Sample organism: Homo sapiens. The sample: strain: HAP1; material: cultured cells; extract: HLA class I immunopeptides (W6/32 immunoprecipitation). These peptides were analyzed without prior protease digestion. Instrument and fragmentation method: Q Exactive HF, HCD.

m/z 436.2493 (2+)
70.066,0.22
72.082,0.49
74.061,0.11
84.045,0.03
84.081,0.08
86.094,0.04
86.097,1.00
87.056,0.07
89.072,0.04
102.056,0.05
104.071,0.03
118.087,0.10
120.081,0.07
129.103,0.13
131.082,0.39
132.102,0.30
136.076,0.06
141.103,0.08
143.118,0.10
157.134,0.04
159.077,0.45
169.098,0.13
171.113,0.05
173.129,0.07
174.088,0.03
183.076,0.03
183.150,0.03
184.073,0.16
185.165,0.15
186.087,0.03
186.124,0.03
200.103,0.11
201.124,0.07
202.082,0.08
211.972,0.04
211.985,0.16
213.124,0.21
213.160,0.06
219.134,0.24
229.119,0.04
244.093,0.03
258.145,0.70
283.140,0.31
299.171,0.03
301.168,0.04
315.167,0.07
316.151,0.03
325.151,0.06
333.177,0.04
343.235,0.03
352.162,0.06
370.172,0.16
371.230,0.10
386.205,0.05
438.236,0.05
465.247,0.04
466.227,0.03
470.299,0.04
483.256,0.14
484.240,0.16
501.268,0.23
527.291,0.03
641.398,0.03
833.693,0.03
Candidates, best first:
#1 SAVIPANSL | secure, 99%
Chemical formula: C38H66N10O13
Precursor error: +3.4 ppm
Explained intensity: 76%
Bonds covered: 6 of 8
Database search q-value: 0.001
From protein: Sal-like protein 1 (SALL1, Q9NSC2)
Organism: Homo sapiens
Measured neutral mass: 870.484 Da
Fragment matches:
86.097	L/I immonium
258.145	b3
72.082	V immonium
159.077	b2
131.082	a2
283.140	internal PAN
132.102	y1
219.134	y2
501.268	y5
70.066	P immonium
484.240	y5-NH3
370.172	internal PANS
184.073	internal NS-H2O
185.165	internal VI-CO
483.256	y5-H2O
169.098	internal PA
143.118	internal AV-CO
371.230	b4
202.082	internal NS
141.103	internal PA-CO
87.056	N immonium
315.167	y3-H2O
201.124	y2-H2O
213.160	internal VI
171.113	internal AV
386.205	y4-H2O
333.177	y3
343.235	a4
316.151	y3-NH3
174.088	internal NS-CO
186.087	internal AN